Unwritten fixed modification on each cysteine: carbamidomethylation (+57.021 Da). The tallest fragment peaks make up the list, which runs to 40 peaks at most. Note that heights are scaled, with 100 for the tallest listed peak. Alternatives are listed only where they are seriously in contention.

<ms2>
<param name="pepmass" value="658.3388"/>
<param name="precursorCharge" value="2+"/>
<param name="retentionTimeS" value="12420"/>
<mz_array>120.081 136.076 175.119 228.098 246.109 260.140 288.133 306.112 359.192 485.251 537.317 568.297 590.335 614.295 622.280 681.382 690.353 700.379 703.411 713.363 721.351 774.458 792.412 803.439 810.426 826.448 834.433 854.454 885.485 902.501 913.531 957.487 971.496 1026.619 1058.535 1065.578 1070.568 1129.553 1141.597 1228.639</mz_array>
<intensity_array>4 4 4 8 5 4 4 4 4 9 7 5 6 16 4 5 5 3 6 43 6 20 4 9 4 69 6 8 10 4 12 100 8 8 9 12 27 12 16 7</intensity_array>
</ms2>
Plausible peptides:
1. SSALMLVEFYR	0.99
Modifications: none; Calculated mass: 1314.6642 Da; Error: -0.9 ppm; Matched intensity: 60%; Bond coverage: 8 of 10; Observed mass: 1314.663 Da; Order not fixed by the main ion series: S2-A3, F9-Y10
Peak annotations:
| m/z | ion |
|---|---|
| 175.12 | y1 |
| 485.25 | y3 |
| 614.30 | y4 |
| 713.36 | y5 |
| 826.45 | y6 |
| 957.49 | y7 |
| 1070.57 | y8 |
| 1228.64 | y10 |
| 246.11 | b3 |
| 359.19 | b4 |
| 228.10 | b3-H2O |
| 120.08 | imm F |
| 136.08 | imm Y |
Likely interfering peptide: SM(ox)ALLPLVASHLVASSDSR, 3+, precursor 657.35. Ions: b3 306.11, y6 622.28, y7 721.35, y8 834.43, y9 971.50

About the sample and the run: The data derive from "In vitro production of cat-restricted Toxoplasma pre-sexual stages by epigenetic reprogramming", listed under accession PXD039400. The study covers Homo sapiens and Toxoplasma gondii RH. Sample details: strain: RH AP2XII-1 mAID / AP2XI-2 mAID; material: infected human foreskin fibroblast cells; genotype: AP2XII-1 and AP2XI-2 conditional double knockdown (auxin-inducible degron); treatment: indole-3-acetic acid (AP2 depletion); time: 48 h; medium: DMEM with 10% fetal bovine serum. Digestion enzyme: trypsin. Instrument = Q Exactive HF.